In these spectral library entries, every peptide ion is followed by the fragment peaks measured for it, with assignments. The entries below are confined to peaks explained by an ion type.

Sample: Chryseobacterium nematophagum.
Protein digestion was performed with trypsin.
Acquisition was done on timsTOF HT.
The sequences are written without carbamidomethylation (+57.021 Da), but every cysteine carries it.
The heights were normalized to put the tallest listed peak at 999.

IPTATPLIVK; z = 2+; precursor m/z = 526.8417
* (246.182,24) y2
* (312.192,30) b3
* (324.227,49) int(PLI)
* (359.265,39) y3
* (371.194,67) int(PTAT)
* (383.229,36) b4
* (423.297,42) int(PLIV)
* (425.275,32) int(TPLI)
* (456.284,10) a5
* (466.268,29) b5-H2O
* (468.246,17) int(PTATP)
* (472.349,13) y4
* (484.277,65) b5
* (563.321,33) b6-H2O
* (569.404,354) y5
* (581.331,145) b6
* (652.439,18) y6-H2O
* (666.421,34) a7
* (670.451,216) y6
* (676.402,53) b7-H2O
* (694.416,187) b7
* (723.475,23) y7-H2O
* (741.487,502) y7
* (807.496,19) b8
* (824.527,82) y8-H2O
* (842.536,841) y8
* (921.578,75) y9-H2O
* (939.590,999) y9
* (1052.673,52) precursor
Assignment confidence: 99%

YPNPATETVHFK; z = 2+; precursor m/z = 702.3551
* (261.124,37) b2
* (294.183,31) y2
* (375.172,26) b3
* (431.237,61) y3
* (500.238,16) int(PATET)
* (506.272,27) y9-H2O²⁺
* (515.271,97) y9²⁺
* (563.781,51) y10-NH3²⁺
* (629.298,72) b11²⁺
* (760.407,65) y6
* (861.452,128) y7
* (932.480,78) y8
* (973.466,34) b9
* (1011.526,25) y9-H2O
* (1029.536,210) y9
* (1126.563,21) y10-NH3
* (1143.581,220) y10
* (1240.635,330) y11
* (1403.693,999) precursor
Assignment confidence: 99%

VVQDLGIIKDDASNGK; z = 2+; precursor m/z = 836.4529
* (343.160,13) int(VQD)
* (405.210,14) y4
* (442.230,45) b4
* (476.245,25) y5
* (555.311,22) b5
* (591.273,11) y6
* (612.342,30) b6
* (706.299,16) y7
* (725.424,31) b7
* (728.875,26) y14-NH3²⁺
* (737.382,69) y14²⁺
* (763.396,23) b15²⁺
* (816.378,12) y8-H2O
* (827.935,26) precursor-NH3²⁺
* (834.391,25) y8
* (947.479,66) y9
* (1117.585,40) y11
* (1196.644,17) b11
* (1230.669,20) y12
* (1345.699,43) y13
* (1456.733,48) y14-NH3
* (1473.757,141) y14
* (1572.827,39) y15
* (1671.895,999) precursor
Assignment confidence: 99%

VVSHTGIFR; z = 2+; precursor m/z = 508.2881
* (400.215,167) y7-H2O²⁺
* (492.291,158) y4
* (575.338,30) y5-H2O
* (593.342,500) y5
* (694.387,29) b7
* (712.383,47) y6-H2O
* (730.397,229) y6
* (799.423,127) y7-H2O
* (817.432,999) y7
* (916.502,240) y8
Assignment confidence: 99%

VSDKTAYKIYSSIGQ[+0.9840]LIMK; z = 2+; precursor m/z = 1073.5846
* (504.316,167) y4
* (531.277,153) b5
* (584.308,211) b6-H2O
* (602.317,250) b6
* (747.371,209) b7-H2O
* (748.365,156) b7-NH3
* (821.931,231) b15²⁺
* (878.451,145) b16²⁺
* (890.510,120) y8
* (893.470,423) b8
* (926.007,139) b17-H2O²⁺
* (935.021,120) b17²⁺
* (1140.606,261) y10
* (1381.762,203) y12
* (1845.012,779) y16
* (2000.027,999) b18
Assignment confidence: 90%